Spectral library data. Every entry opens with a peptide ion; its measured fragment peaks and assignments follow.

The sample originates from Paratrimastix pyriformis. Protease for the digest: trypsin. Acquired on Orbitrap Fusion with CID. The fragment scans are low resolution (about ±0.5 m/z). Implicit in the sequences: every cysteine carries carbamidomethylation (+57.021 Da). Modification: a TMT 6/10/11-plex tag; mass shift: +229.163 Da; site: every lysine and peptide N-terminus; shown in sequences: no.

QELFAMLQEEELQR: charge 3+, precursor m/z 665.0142
[242.3 6.8]
[303.2 34.2] <y2>
[376.3 7.1]
[409.8 17.3]
[416.2 24.5] <y3>
[420.9 7.2]
[438.9 7.2]
[453.2 9.6]
[454.2 7.0]
[457.3 9.1] <y7-H2O²⁺>
[466.2 15.3] <y7²⁺>
[470.4 9.3]
[475.3 58.0] <b6²⁺>
[489.2 6.6]
[521.4 9.0]
[522.8 25.9] <y8²⁺ or b7-H2O²⁺>
[525.2 7.5]
[528.4 12.1] <y4-NH3>
[531.8 83.7] <b7²⁺>
[532.5 6.3]
[545.2 29.7] <y4>
[546.2 8.4] <y4 13C>
[547.0 11.0]
[564.4 6.7]
[579.8 8.2]
[582.3 41.4] <b3-H2O>
[588.5 6.3] <y9²⁺>
[595.9 9.7] <b8²⁺>
[600.1 16.3]
[615.6 7.2]
[623.8 7.6] <y10²⁺>
[629.4 10.8]
[647.3 8.2]
[648.6 13.2]
[651.5 8.2] <b9-H2O²⁺>
[653.2 25.4]
[656.3 14.6] <y5-H2O>
[657.2 8.8]
[674.3 35.5] <y5>
[675.3 7.8] <y5 13C>
[715.4 9.1]
[724.9 22.7] <b10²⁺>
[747.2 13.3]
[747.9 13.4]
[785.2 7.6]
[786.5 6.4] <y6-NH3>
[789.5 62.7] <b11²⁺>
[803.4 57.7] <y6>
[818.5 66.2] <b5 or y13²⁺>
[845.9 51.3] <b12²⁺>
[846.9 8.0]
[875.4 9.1]
[876.6 18.1]
[909.8 14.9]
[913.4 14.2] <y7-H2O>
[914.4 14.1]
[931.5 41.8] <y7>
[932.4 7.6]
[948.6 6.9]
[949.6 100.0] <b6>
[950.8 8.6]
[1044.7 10.1]
[1062.9 52.0]
[1190.8 12.7] <b8>
Certainty: 99%

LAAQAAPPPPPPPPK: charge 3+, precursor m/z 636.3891
[376.2 1.3]
[382.8 1.3]
[400.4 1.3]
[426.9 1.1]
[431.3 2.8] <y6²⁺>
[479.8 6.9] <y7²⁺>
[513.3 2.4]
[514.4 1.8]
[528.3 4.5] <y8²⁺>
[529.2 1.4]
[572.2 1.3]
[576.2 1.9]
[577.0 100.0] <y9²⁺>
[604.3 2.4]
[612.5 2.4]
[615.4 1.0]
[620.5 1.9]
[625.0 1.2]
[627.5 1.9]
[684.4 1.3]
[754.4 1.5]
[755.5 48.6] <b6>
[757.6 1.2]
[758.4 2.3]
[759.3 3.0]
[852.5 1.6]
Certainty: 99%

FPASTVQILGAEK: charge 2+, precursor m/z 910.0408
[349.3 14.4] <a1>
[376.3 44.8] <y1>
[377.2 50.8] <b1>
[423.3 11.1]
[433.3 24.7]
[505.3 16.8] <y2>
[520.4 11.2]
[545.2 11.2] <b3>
[602.2 11.1]
[630.9 15.5]
[633.3 58.5] <y4>
[697.4 12.0]
[721.6 12.1]
[726.2 12.8]
[734.4 12.4]
[746.3 36.8]
[778.0 15.7]
[814.1 14.4]
[818.1 12.8]
[826.1 12.0]
[827.7 11.2]
[832.5 25.7] <b6>
[844.2 11.5]
[847.1 16.0]
[850.5 12.2]
[859.5 13.1] <y6>
[877.5 32.8]
[878.6 20.2]
[879.3 11.4]
[883.8 15.0]
[886.1 11.1]
[888.6 14.2]
[889.5 31.8]
[892.2 27.6]
[893.3 13.7]
[894.7 21.1]
[897.1 12.2]
[898.6 22.0]
[901.2 67.2] <parent-H2O²⁺>
[960.2 18.1]
[972.5 11.7]
[983.1 16.4]
[987.5 19.8] <y7>
[1039.6 12.8]
[1040.5 21.8]
[1041.3 24.7]
[1042.6 24.4]
[1043.4 21.8]
[1073.6 27.7] <b8>
[1086.7 16.3] <y8>
[1122.7 11.1]
[1186.8 24.0] <b9>
[1187.8 13.1] <y9>
[1217.8 14.8]
[1314.9 13.0] <b11>
[1347.9 20.8]
[1386.8 31.8]
[1442.9 100.0] <y12>
[1443.8 27.3]
[1589.9 20.3]
[1661.0 23.5]
[1662.0 18.2]
[1664.0 36.8]
[1665.1 11.8]
Certainty: 99%

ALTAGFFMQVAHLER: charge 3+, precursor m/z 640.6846
[230.3 5.1]
[251.2 5.0]
[260.2 8.4]
[277.8 11.5] <y4²⁺>
[301.3 5.6] <b1>
[304.3 9.6] <y2>
[313.2 7.1] <y5²⁺>
[362.8 7.2] <y6²⁺>
[376.2 4.8]
[396.0 13.0]
[407.2 9.9]
[414.3 8.1] <b2>
[417.4 31.3] <y3>
[418.3 16.6]
[419.1 4.9]
[426.7 5.9]
[468.8 6.7]
[469.5 44.1] <b7²⁺ or y12³⁺>
[474.9 6.6]
[492.4 22.7] <y8²⁺>
[497.3 5.9] <b3-H2O>
[515.3 11.7] <b3>
[534.9 25.3] <b8²⁺>
[554.3 56.3] <y4>
[555.3 18.2] <y4 13C>
[565.7 10.2] <y9²⁺>
[566.3 14.4]
[567.4 5.8]
[578.4 8.1]
[586.4 16.3] <b4>
[587.4 6.2] <b4 13C>
[591.2 10.2]
[592.1 6.4]
[619.9 15.2]
[625.4 100.0] <y5>
[626.4 23.9] <y5 13C>
[627.3 6.4]
[629.7 9.5]
[634.9 9.3] <parent-H2O³⁺>
[648.4 9.3] <b10²⁺>
[724.4 48.6] <y6>
[725.4 17.2] <y6 13C>
[738.9 5.6]
[752.2 7.8]
[753.0 27.2]
[762.4 5.4]
[790.5 91.3] <b6>
[791.5 45.0] <b6 13C>
[809.3 21.9] <b13²⁺>
[811.4 5.9]
[835.4 10.8] <y7-NH3>
[836.6 9.1]
[852.5 44.1] <y7>
[853.5 25.0] <y7 13C>
[873.8 46.2] <b14²⁺>
[883.5 10.4]
[937.6 72.2] <b7>
[938.6 38.0] <b7 13C>
[983.5 21.0] <y8>
[984.5 12.9] <y8 13C>
[1068.6 12.5] <b8>
[1069.8 12.4]
[1196.7 6.1] <b9>
[1197.7 5.3] <b9 13C>
Certainty: 99%

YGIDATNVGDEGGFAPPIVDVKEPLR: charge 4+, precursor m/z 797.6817
[302.3 2.0]
[359.1 1.4]
[416.9 2.7]
[473.8 2.1]
[483.0 1.6]
[498.1 4.0]
[515.2 1.3]
[532.5 15.6] <b8²⁺>
[560.9 2.3]
[563.2 3.8] <b3>
[593.2 1.4]
[609.2 1.8]
[618.6 2.6]
[634.2 2.6]
[674.1 3.5]
[675.0 2.1]
[678.3 3.2] <b4>
[683.1 9.3] <b11²⁺>
[702.4 2.6]
[703.3 1.6]
[709.3 3.6]
[711.3 4.4]
[712.0 3.2]
[731.1 6.4]
[739.9 15.5] <b13²⁺>
[740.6 4.3]
[742.4 5.2]
[746.8 100.0] <y11²⁺>
[749.3 7.5] <b5>
[750.4 2.4] <b5 13C>
[751.9 1.5]
[776.6 1.4]
[780.3 4.4]
[782.2 66.7] <y12²⁺>
[783.7 2.2]
[786.1 2.7]
[788.8 2.7]
[804.8 1.9]
[813.7 14.4] <b14²⁺>
[839.9 3.2] <b15-H2O²⁺>
[849.1 30.3] <b15²⁺>
[850.4 7.4] <b6>
[851.4 2.9] <b6 13C>
[855.4 11.7] <y13²⁺>
[856.1 17.2]
[883.9 12.1] <y14²⁺>
[884.6 19.5]
[887.3 1.6]
[912.4 15.2] <y15²⁺>
[913.2 33.5]
[964.5 8.7] <b7>
[965.6 3.7] <b7 13C>
[966.8 1.5]
[968.2 2.2]
[977.0 2.3] <y16²⁺>
[977.7 4.0]
[1035.1 3.1]
[1054.6 2.0]
[1063.9 40.4]
[1113.1 1.4]
[1120.7 2.0]
[1121.6 1.5]
[1235.7 1.5]
[1236.9 1.6]
Certainty: 99%

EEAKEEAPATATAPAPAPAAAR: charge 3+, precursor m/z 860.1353
[458.8 2.2] <b4²⁺>
[485.2 3.8] <y5>
[488.3 3.4] <b2>
[523.4 9.2] <b5²⁺>
[573.8 4.2]
[588.0 37.4] <b6²⁺>
[609.2 2.4]
[609.9 2.8] <y14-H2O²⁺>
[623.6 43.7] <b7²⁺>
[653.3 14.6] <y7>
[654.3 5.2] <y7 13C>
[658.4 2.4] <y15-H2O²⁺>
[667.6 2.2] <y15²⁺>
[671.6 2.3]
[672.4 3.0]
[693.6 3.1]
[707.6 22.4] <b9²⁺>
[724.3 3.0] <y8>
[736.1 7.7]
[744.0 2.5]
[749.1 13.9] <b10-H2O²⁺>
[757.7 10.6] <b10²⁺>
[758.5 12.9]
[779.6 2.6]
[784.7 16.5] <b11-H2O²⁺>
[793.3 14.6] <b11²⁺>
[794.0 21.1]
[821.5 100.0] <y9>
[822.6 60.2] <y9 13C>
[826.3 2.9]
[830.4 3.1]
[835.3 46.6] <b12-H2O²⁺ or b12-NH3²⁺>
[844.4 43.4] <b12²⁺>
[848.4 3.4]
[865.9 3.0]
[870.8 44.4] <b13-H2O²⁺ or b13-NH3²⁺>
[879.8 48.7] <b13²⁺>
[892.5 13.0] <y10>
[893.5 6.7] <y10 13C>
[963.4 4.7]
[964.1 7.7]
[993.6 15.6] <y11>
[994.8 9.3]
[1045.9 4.0]
[1046.7 4.1]
[1048.0 5.1]
[1064.7 6.6] <y12>
[1065.6 4.8] <y12 13C>
[1165.7 4.7] <y13>
[1166.8 5.0]
[1174.7 3.7] <b6>
[1175.8 4.9]
[1203.8 4.0]
[1211.0 2.6]
[1211.7 3.2]
[1212.6 10.9]
[1213.4 8.3]
[1245.8 12.4] <b7>
[1246.8 6.8] <b7 13C>
[1333.9 12.5] <y15>
[1334.8 9.2] <y15 13C>
[1404.9 3.7] <y16>
[1405.9 4.6]
[1759.1 2.6]
Certainty: 99%